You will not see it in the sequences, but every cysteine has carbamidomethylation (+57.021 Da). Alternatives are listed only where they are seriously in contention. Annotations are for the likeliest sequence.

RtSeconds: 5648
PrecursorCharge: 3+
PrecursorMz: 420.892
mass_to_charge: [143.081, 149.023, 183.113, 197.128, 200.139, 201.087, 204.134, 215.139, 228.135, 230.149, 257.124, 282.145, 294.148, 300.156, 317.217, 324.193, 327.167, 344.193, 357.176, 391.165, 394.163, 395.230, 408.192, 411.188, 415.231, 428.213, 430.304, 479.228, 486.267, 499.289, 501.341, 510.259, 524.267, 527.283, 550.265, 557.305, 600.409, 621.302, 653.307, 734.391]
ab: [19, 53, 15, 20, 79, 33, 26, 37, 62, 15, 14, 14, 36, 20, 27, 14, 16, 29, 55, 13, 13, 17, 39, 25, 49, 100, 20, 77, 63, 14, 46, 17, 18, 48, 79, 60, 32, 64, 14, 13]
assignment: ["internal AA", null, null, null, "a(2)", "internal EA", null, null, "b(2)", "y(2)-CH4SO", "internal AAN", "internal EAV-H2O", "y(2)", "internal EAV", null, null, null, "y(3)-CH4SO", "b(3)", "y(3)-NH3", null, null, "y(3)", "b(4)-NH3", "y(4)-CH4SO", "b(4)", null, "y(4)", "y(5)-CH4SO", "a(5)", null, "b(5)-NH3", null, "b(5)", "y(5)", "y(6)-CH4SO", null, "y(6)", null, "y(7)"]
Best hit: NIEAVLAAANM(ox)K
Conf.: confident
Next best: none
PTMs: oxidation on M11
Elemental formula: C53H93N15O18S
Monoisotopic mass: 1259.6544 Da
Matched intensity: 74%
Protein: Putative translation initiation inhibitor (tdcF, Q6MM76)
Residues: 57-68
Protein's organism: Bdellovibrio bacteriovorus
Precursor neutral mass: 1259.654 Da

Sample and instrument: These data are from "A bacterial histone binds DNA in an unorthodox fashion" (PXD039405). Experimental condition: organism: Bdellovibrio bacteriovorus; material: cells; extract: whole cell extract; method: Q Exactive, HCD, 120 min gradient. The sample was digested using trypsin. The method of fragmentation was HCD.